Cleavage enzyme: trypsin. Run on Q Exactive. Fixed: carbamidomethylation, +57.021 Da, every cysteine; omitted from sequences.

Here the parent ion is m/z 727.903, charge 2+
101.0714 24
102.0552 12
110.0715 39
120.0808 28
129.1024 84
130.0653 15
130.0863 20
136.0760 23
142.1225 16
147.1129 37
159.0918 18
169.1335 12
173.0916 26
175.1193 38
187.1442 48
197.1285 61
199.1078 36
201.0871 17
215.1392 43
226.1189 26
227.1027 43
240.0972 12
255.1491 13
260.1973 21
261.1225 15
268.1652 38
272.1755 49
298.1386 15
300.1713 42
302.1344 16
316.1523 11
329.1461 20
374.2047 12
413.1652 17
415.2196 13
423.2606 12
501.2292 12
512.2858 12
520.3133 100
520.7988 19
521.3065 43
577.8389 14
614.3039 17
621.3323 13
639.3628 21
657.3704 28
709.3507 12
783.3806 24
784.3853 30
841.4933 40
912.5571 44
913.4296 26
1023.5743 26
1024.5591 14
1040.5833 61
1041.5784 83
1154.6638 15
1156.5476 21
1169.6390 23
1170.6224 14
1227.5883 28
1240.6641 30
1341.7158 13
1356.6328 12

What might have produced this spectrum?
1. ITAEQALAHPYLK 99%

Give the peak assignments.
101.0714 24 Q immonium
102.0552 12 E immonium
110.0715 39 H immonium
120.0808 28 ?
129.1024 84 y1-H2O
130.0653 15 ?
130.0863 20 y1-NH3
136.0760 23 Y immonium
142.1225 16 ?
147.1129 37 y1
159.0918 18 ?
169.1335 12 ?
173.0916 26 internal-TA
175.1193 38 ?
187.1442 48 a2
197.1285 61 b2-H2O
199.1078 36 ?
201.0871 17 internal-AE
215.1392 43 b2
226.1189 26 ?
227.1027 43 ?
240.0972 12 ?
255.1491 13 ?
260.1973 21 y2
261.1225 15 internal-PY
268.1652 38 b3-H2O
272.1755 49 ?
298.1386 15 ?
300.1713 42 ?
302.1344 16 internal-TAE
316.1523 11 ?
329.1461 20 internal-AEQ
374.2047 12 internal-PYL
413.1652 17 ?
415.2196 13 b4
423.2606 12 y3
501.2292 12 ?
512.2858 12 y9-NH3 2+
520.3133 100 y4
520.7988 19 y9 2+
521.3065 43 ?
577.8389 14 ?
614.3039 17 ?
621.3323 13 ?
639.3628 21 ?
657.3704 28 y5
709.3507 12 ?
783.3806 24 ?
784.3853 30 ?
841.4933 40 y7
912.5571 44 ?
913.4296 26 ?
1023.5743 26 ?
1024.5591 14 ?
1040.5833 61 y9
1041.5784 83 ?
1154.6638 15 ?
1156.5476 21 ?
1169.6390 23 y10
1170.6224 14 ?
1227.5883 28 ?
1240.6641 30 y11
1341.7158 13 y12
1356.6328 12 ?

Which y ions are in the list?
y1, y2, y3, y4, y5, y7, y9, y10, y11 and y12.